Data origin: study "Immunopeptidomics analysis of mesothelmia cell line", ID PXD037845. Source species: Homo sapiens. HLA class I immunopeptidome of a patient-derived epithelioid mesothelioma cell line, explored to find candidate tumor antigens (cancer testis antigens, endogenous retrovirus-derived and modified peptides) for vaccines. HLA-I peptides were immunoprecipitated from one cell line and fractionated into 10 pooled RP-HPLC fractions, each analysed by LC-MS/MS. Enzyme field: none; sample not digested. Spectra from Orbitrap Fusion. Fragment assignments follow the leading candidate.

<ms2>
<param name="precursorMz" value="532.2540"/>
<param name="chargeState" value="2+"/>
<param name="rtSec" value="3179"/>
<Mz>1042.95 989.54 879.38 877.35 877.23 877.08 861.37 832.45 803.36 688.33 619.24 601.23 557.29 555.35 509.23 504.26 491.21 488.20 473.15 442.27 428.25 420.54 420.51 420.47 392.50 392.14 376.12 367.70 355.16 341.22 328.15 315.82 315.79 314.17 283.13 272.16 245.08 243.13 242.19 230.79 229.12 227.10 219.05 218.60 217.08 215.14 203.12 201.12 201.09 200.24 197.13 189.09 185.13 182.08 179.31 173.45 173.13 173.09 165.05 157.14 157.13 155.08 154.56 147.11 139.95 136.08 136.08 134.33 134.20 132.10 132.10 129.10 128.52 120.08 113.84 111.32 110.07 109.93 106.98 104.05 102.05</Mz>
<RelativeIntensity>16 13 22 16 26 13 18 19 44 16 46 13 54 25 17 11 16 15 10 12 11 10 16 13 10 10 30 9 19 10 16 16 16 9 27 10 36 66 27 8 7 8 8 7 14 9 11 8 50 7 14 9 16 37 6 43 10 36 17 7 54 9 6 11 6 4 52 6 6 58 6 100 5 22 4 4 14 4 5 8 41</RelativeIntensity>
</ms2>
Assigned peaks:
ion	m/z
imm E	102.05
imm M	104.05
y1	132.10
a2	157.13
b2	185.13
y2-H2O	243.13
int(DEM)	376.12
b4	428.25
b5	557.29
b6	688.33
b7	803.36
y7-H2O	861.37
y7	879.38
Peptide: ALKDEMDEL - 99%
Elemental formula: C44H74N10O18S; Calculated monoisotopic mass: 1062.4903 Da; Intensity explained: 28%; Bond coverage: 6 of 8; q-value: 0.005; Protein's organism: Homo sapiens; Residues the ladder does not order: A1-L2, K3-D4